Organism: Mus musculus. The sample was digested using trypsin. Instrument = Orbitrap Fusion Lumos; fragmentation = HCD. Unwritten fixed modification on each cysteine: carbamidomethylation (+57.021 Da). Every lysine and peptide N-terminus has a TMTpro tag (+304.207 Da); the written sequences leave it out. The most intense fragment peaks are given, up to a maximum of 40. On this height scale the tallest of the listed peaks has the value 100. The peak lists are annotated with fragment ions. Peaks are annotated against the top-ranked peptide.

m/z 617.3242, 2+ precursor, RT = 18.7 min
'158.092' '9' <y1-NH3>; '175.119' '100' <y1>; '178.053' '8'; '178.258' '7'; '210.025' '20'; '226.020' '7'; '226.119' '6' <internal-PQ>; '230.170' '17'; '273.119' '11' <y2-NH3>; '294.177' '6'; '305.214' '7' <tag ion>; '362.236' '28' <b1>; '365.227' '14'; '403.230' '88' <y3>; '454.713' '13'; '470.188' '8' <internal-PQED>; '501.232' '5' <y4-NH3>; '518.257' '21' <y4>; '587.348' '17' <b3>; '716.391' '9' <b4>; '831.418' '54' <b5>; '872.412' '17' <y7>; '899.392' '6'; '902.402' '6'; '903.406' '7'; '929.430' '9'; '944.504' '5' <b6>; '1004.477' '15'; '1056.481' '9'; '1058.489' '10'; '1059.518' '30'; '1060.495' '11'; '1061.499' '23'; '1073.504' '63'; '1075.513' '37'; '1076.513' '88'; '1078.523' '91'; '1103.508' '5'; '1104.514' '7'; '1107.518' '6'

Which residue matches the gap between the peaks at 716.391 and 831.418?
It works out to 115.027, which fits aspartate (D) (residue mass 115.027).

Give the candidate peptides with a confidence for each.
GPQEDLDR
Match probability: 0.99

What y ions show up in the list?
y1, y3, y4 and y7.

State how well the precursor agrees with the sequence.
The calculated value is m/z 617.3234, and the resulting error is +1.4 ppm.

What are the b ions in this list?
b1, b3, b4, b5 and b6.

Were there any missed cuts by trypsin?
None were missed.